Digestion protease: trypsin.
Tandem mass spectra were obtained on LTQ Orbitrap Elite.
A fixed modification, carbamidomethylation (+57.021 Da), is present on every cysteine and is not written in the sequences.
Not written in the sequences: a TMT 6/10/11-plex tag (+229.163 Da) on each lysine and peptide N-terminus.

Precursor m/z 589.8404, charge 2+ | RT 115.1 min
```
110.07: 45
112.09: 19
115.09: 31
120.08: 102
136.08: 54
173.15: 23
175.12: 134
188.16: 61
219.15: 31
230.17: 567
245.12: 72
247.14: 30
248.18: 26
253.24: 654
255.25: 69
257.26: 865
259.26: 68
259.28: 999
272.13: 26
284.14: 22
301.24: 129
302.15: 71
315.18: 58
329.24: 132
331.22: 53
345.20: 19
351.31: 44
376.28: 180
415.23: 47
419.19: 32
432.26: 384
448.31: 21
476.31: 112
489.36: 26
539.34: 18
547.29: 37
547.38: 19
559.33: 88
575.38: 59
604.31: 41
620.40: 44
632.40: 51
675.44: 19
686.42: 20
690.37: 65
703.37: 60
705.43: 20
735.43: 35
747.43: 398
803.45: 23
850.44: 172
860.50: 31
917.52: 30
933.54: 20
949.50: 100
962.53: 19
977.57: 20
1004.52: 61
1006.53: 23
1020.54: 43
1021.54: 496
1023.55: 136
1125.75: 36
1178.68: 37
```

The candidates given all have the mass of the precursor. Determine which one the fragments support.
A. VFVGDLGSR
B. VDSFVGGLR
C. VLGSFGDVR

Answer: A
Ion types: b and y; matched: 13 for A, 4 for B and 3 for C.

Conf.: confident
Identified fragments:
- 175.12: y1 +R
- 432.26: y4 +LGS
- 547.29: y5 +D
- 604.31: y6 +G
- 703.37: y7 +V
- 850.44: y8 +F
- 329.24: b1 +V
- 476.31: b2 +F
- 575.38: b3 +V
- 632.40: b4 +G
- 747.43: b5 +D
- 860.50: b6 +L
- 917.52: b7 +G
- 245.12: y2-NH3
- 302.15: y3-NH3
- 415.23: y4-NH3
- 301.24: a1
- 448.31: a2
- 547.38: a3
- 1178.68: parent
- 272.13: VGD internal
- 419.19: FVGD internal
- 112.09: immonium R-NH3
- 120.08: immonium F
- 230.17: tag ion